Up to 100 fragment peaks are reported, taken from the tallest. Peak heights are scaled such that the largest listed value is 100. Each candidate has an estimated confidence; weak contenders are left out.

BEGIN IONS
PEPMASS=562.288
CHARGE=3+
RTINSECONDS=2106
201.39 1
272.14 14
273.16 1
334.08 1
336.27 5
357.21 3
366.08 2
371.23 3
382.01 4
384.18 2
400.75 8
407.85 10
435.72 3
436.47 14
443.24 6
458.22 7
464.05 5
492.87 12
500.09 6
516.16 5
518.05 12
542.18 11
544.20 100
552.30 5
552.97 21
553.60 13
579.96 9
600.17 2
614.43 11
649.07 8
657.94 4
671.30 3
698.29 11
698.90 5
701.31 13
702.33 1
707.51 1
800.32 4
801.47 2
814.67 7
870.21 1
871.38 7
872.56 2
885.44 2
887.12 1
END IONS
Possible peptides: {"[TMT6plex]-AADIAEALY[Phospho]SVPR": "very high, 98%"}
Theoretical neutral mass: 1683.8436 Da
Bonds covered: 7 of 12
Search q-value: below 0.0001
Peak identities: y2 +PR at 272.14; y3 +V at 371.23; y4 +S at 458.22; y5 +Y[Phospho] at 701.31; y6(2+) +L at 407.85; y7 +A at 885.44; y7(2+) at 443.24; b5 at 671.30; b6 +E at 800.32; b6(2+) at 400.75; b7 +A at 871.38; b7(2+) at 436.47; b8(2+) +L at 492.87; b9(2+) +Y[Phospho] at 614.43; b11-18(2+) at 698.29; b10-18(2+) or y11-17(2+) at 649.07; y5 iso1 at 702.33; b6 iso1 at 801.47; b7 iso1 at 872.56

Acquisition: Taxon: Homo sapiens. The sample was digested using trypsin. The data come from Orbitrap Fusion Lumos. Fragment tolerance: 0.5 m/z.